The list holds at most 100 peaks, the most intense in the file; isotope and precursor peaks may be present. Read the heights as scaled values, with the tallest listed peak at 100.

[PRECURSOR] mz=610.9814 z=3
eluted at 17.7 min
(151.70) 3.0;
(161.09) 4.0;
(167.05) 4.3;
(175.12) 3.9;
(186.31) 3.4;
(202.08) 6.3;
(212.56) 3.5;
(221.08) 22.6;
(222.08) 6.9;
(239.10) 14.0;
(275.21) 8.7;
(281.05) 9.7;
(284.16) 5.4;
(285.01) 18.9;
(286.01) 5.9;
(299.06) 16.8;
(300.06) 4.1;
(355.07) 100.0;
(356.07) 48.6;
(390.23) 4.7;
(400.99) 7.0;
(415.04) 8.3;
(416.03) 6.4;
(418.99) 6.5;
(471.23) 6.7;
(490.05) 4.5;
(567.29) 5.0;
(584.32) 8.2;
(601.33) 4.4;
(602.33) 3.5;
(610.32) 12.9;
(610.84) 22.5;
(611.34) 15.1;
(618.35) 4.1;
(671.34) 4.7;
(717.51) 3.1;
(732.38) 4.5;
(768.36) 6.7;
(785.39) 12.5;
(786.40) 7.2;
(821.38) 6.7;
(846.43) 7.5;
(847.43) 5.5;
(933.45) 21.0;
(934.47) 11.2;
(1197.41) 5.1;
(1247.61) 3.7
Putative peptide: KNNNISNISNNDLDKK (prob. 99%)
Molecular formula: C74H127N25O29 | Monoisotopic mass: 1829.9232 Da | Error: -0.4 ppm | Share of listed intensity explained: 22% | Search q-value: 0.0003 | Order not shown by the fragments: K1-N4, D12-L13
Ions assigned: 275.21: y2; 390.23: y3; 471.23: b4; 567.29: b5-17; 584.32: b5; 601.33: y5-17; 602.33: y5-17 iso1; 618.35: y5; 671.34: b6; 732.38: y6; 768.36: b7-17; 785.39: b7; 846.43: y7; 847.43: y7 iso1; 933.45: y8; 1247.61: y11

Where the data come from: Cleaved with trypsin. Fragmentation by HCD.